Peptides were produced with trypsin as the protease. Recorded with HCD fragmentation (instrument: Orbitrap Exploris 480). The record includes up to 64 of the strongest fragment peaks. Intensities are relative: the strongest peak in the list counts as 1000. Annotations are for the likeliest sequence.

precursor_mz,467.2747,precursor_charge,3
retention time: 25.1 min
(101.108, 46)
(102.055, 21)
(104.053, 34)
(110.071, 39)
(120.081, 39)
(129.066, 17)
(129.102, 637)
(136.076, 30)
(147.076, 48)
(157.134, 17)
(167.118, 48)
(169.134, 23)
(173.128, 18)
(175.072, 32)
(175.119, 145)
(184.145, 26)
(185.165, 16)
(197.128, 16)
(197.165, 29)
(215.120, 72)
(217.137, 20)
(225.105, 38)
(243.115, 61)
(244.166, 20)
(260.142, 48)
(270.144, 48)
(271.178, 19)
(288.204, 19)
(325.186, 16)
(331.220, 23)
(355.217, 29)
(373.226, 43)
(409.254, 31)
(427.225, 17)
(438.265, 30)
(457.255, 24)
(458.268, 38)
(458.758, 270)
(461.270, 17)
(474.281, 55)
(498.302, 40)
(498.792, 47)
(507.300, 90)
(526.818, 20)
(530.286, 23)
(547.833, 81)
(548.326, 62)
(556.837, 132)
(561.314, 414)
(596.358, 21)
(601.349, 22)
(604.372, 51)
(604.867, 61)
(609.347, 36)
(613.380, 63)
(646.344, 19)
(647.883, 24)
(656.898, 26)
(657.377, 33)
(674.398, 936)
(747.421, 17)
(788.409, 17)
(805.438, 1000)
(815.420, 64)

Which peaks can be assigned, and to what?
y1 175.119, y2 331.220, y8^2+ 507.300, y9^2+ 556.837, y10^2+ 613.380, y10^3+ 409.254, y11^2+ 656.898, y11^3+ 438.265, b2 175.072, y8-H2O^2+ 498.302, y8-NH3^2+ 498.792, y9-H2O^2+ 547.833, y9-NH3^2+ 548.326, y10-H2O^2+ 604.372, y10-NH3^2+ 604.867, y11-H2O^2+ 647.883, b3-H2O 270.144, a2 147.076, precursor-H2O^3+ 461.270

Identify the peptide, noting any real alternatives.
SSLVNAILRDRR
Estimated confidence: high